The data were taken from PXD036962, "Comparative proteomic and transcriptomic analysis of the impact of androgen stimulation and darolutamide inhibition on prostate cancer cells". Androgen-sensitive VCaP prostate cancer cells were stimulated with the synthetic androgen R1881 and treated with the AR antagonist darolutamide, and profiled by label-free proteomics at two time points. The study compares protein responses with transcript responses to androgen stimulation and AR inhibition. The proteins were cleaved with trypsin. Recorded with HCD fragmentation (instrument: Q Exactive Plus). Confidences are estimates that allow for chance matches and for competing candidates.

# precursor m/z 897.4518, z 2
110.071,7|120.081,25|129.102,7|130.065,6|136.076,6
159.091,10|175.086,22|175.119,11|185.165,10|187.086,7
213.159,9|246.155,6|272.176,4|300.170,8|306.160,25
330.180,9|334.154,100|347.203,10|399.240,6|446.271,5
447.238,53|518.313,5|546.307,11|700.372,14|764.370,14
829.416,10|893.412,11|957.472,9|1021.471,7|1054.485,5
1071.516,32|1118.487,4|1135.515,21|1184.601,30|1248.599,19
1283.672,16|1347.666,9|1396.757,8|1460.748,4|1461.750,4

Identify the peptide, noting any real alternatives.
FWLVINQEGNM(+15.99)VTAR
Chance of being right: 0.99

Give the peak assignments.
334.15 = b2 | 447.24 = b3 | 1071.52 = y10-CH4SO | 1184.60 = y11-CH4SO | 120.08 = immonium F | 306.16 = a2 | 1135.52 = y10 | 1248.60 = y11 | 1283.67 = y12-CH4SO | 764.37 = y7 | 700.37 = y7-CH4SO | 893.41 = y8 | 546.31 = b4 | 175.12 = y1 | 829.42 = y8-CH4SO | 159.09 = immonium W | 347.20 = y3 | 185.17 = internal LV-CO | 330.18 = y3-NH3 | 957.47 = y9-CH4SO | 213.16 = internal LV | 1347.67 = y12 | 1396.76 = y13-CH4SO | 300.17 = internal WL | 1021.47 = y9 | 246.16 = y2 | 399.24 = internal WLV | 518.31 = a4 | 446.27 = y4 | 1118.49 = y10-NH3 | 272.18 = internal WL-CO | 1461.75 = y13+i | 1460.75 = y13